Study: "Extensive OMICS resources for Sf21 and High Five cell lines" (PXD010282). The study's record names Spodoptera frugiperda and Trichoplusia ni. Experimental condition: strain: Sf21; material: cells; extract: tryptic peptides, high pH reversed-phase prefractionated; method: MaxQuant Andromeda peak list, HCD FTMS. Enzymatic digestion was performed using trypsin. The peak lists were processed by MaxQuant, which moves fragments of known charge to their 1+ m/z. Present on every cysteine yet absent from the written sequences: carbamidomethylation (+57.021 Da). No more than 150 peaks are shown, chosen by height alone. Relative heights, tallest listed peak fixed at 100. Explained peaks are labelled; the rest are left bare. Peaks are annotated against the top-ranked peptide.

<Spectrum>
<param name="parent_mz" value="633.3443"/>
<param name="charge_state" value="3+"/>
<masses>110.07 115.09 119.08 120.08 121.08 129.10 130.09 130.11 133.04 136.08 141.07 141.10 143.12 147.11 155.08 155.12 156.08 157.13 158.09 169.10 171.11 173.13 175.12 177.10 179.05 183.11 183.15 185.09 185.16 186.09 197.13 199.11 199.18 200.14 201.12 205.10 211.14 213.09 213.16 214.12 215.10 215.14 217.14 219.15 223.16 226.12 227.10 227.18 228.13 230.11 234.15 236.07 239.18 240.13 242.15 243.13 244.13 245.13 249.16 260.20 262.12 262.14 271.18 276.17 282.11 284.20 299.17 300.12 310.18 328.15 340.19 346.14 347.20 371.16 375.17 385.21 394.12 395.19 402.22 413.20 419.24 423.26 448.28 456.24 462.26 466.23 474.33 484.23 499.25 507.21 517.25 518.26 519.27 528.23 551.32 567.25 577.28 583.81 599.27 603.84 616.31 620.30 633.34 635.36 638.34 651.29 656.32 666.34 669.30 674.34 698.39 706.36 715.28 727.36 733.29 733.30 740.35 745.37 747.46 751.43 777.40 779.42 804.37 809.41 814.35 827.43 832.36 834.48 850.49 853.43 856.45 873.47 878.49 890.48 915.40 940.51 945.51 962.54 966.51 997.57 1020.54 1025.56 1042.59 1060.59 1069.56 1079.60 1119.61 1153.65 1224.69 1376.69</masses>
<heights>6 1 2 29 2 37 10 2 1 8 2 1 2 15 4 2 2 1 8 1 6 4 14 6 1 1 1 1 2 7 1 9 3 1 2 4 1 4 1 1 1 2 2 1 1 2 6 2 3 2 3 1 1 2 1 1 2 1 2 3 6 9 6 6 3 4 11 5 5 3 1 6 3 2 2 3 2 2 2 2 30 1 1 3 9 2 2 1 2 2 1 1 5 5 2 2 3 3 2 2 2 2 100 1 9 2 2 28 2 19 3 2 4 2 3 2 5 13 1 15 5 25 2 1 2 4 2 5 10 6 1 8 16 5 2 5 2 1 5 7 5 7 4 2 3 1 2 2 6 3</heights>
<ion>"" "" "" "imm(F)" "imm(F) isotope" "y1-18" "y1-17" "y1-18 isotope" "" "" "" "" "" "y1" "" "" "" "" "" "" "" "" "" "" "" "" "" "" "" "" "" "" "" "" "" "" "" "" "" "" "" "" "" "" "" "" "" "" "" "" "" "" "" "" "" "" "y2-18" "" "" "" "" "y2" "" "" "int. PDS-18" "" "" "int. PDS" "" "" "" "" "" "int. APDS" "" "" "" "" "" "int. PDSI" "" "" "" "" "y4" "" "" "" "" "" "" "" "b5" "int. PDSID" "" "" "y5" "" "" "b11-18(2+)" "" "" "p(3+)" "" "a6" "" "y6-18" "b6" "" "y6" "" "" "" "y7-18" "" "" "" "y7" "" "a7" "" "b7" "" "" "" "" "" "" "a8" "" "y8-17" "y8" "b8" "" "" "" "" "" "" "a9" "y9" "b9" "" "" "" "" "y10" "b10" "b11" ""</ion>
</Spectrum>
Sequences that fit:
* SRGFAFIVFKAPDSIDK 99%
Modified residues: none